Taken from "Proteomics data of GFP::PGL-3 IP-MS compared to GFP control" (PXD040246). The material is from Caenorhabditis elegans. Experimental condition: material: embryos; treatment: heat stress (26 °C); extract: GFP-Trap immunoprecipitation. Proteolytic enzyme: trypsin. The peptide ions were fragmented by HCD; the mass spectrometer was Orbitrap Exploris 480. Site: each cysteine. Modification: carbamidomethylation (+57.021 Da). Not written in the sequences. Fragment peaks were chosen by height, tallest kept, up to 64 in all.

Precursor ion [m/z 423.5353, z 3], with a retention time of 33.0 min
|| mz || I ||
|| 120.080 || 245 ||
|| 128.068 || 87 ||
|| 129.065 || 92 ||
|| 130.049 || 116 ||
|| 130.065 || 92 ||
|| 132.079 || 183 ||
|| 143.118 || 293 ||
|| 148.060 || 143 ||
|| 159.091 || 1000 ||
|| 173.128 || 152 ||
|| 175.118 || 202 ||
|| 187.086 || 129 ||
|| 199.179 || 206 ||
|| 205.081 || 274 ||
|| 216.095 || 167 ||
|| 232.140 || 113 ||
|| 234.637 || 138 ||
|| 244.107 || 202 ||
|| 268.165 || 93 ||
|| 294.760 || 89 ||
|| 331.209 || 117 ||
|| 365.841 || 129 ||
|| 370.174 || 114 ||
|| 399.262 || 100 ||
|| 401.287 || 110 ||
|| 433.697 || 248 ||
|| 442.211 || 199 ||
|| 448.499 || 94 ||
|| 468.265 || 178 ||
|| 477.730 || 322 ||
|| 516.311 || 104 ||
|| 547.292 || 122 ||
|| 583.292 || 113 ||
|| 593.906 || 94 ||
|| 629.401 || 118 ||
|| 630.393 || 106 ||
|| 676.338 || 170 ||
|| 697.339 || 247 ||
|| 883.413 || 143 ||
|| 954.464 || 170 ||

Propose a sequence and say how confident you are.
AGWAWNDHVGR 99%

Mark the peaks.
- y1 +R, 175.118
- y2 +G, 232.140
- y3 +V, 331.209
- y4 +H, 468.265
- y4++, 234.637
- y5 +D, 583.292
- y6 +N, 697.339
- y7 +W, 883.413
- y7++, 442.211
- y8++ +A, 477.730
- b2 +AG, 129.065
- y7-NH3++, 433.697
- internal-GW, 244.107
- imm W, 159.091

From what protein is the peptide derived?
TRansport of membrane to Cell Surface (trcs-2, Q22047), residues 285 to 295.